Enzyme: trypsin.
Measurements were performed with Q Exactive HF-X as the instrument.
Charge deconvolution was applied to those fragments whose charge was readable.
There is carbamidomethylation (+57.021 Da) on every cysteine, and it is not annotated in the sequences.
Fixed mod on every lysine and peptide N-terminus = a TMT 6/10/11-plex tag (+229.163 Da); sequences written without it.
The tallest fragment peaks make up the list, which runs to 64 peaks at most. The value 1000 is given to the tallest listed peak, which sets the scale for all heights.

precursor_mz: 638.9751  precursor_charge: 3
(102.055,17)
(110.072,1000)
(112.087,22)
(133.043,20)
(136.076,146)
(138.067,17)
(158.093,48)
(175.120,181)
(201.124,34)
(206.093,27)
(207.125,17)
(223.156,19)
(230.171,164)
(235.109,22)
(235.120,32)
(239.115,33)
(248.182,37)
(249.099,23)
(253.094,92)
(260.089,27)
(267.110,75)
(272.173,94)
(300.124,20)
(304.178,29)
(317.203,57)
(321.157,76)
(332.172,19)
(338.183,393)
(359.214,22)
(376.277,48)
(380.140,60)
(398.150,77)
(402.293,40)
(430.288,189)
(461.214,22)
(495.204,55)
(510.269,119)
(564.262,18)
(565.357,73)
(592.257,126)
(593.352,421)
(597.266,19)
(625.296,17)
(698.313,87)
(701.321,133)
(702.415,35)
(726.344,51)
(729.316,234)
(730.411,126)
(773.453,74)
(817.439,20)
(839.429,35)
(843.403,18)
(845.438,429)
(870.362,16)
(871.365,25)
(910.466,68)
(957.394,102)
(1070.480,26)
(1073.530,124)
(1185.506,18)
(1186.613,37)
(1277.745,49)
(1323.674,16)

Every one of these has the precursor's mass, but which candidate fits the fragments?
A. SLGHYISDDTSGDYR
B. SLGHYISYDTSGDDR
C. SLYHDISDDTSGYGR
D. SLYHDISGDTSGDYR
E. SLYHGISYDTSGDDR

(D)

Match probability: 99%
Peak labels: H immonium (110.07), b5 (845.44), b3 (593.35), y2 (338.18), b2 (430.29), y1 (175.12), cleaved tag (230.17), Y immonium (136.08), b4 (730.41), y9 (957.39), internal HD (253.09), y6 (698.31), y2-17 (321.16), a3 (565.36), b1 (317.20), y1-17 (158.09), a2 (402.29), a4 (702.42), internal IS (201.12), internal SGD (260.09), y10 (1070.48), R-17 immonium (112.09), a5 (817.44), y5 (597.27), y11 (1185.51), y8 (870.36)